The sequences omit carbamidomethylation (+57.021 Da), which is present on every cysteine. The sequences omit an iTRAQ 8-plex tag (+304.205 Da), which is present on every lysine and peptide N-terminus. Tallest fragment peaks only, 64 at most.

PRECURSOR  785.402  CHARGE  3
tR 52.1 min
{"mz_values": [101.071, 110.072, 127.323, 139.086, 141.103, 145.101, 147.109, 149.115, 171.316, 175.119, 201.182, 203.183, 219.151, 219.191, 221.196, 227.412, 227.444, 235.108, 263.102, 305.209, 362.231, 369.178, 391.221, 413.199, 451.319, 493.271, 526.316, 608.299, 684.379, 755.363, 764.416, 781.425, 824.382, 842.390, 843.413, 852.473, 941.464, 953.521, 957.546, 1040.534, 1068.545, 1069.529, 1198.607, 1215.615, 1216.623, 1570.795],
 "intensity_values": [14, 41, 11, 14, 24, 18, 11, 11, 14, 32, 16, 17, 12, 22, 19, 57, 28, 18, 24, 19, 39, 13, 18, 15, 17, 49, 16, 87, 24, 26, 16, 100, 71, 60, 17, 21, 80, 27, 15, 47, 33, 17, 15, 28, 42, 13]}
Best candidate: GMN(+0.98)FSVVVFDTAPTGHTLR, 0.99
Modified residues: deamidation on N3 | Formula: C98[13C]7H164N27[15N]O31S | Calculated mass: 2353.2043 Da | Intensity explained: 67% | Backbone bonds with an ion: 15 of 18 | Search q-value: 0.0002 | Observed mass: 2353.184 Da
Fragment matches:
y7 781.425
b3 608.299
b6 941.464
b5-18 824.382
b5 842.390
b2 493.271
b7 1040.534
imm. H 110.072
b1 362.231
y10 1068.545
y1 175.119
y11 1215.615
y9 953.521
b4 755.363
y6 684.379
internal-N(+0.98)F 263.102
y8 852.473
intact tag 305.209
internal-FS 235.108
y7^2+ 391.221
y7-17 764.416
y4 526.316
y11-17 1198.607

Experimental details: Taxonomy: Capra hircus. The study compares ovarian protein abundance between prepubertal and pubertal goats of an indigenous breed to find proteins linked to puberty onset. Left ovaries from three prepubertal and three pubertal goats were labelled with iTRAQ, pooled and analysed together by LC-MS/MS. Recorded for this sample: strain: Anhui white goat; material: ovary; itraq mix: prepubertal and pubertal ovaries. The proteins had been digested by trypsin. Spectra from Q Exactive HF.